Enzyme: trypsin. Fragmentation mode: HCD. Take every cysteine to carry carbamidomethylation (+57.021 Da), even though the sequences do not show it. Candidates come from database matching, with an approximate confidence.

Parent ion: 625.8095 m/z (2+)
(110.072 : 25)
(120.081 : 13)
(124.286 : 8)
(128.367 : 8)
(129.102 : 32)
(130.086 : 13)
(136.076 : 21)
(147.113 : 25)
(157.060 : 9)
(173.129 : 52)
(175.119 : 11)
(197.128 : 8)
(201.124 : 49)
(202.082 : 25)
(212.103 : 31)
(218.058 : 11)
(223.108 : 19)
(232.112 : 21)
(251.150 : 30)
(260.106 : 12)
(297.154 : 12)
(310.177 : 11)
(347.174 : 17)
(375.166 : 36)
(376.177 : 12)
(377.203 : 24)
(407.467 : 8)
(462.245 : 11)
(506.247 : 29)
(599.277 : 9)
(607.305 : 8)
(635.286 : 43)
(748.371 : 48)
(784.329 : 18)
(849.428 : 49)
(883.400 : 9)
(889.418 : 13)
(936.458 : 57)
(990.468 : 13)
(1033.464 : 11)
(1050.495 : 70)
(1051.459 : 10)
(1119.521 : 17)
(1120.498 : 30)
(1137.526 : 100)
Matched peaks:
147.113 → y1+
377.203 → y3+
506.247 → y4+
635.286 → y5+
748.371 → y6+
849.428 → y7+
936.458 → y8+
1050.495 → y9+
1137.526 → y10+
201.124 → b2+
129.102 → y1-H2O+
130.086 → y1-NH3+
1033.464 → y9-NH3+
1119.521 → y10-H2O+
1120.498 → y10-NH3+
297.154 → b3-H2O+
173.129 → a2+
202.082 → internal SN
Candidate sequences:
1) ISNSTIEETEK (0.99)
Modified residues: none | Elemental formula: C51H87N13O23 | Monoisotopic mass: 1249.6038 Da | Precursor mass error: +0.5 ppm | Explained intensity: 63% | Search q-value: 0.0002 | Measured neutral mass: 1249.604 Da | Residues whose order the peaks leave open: T9-E10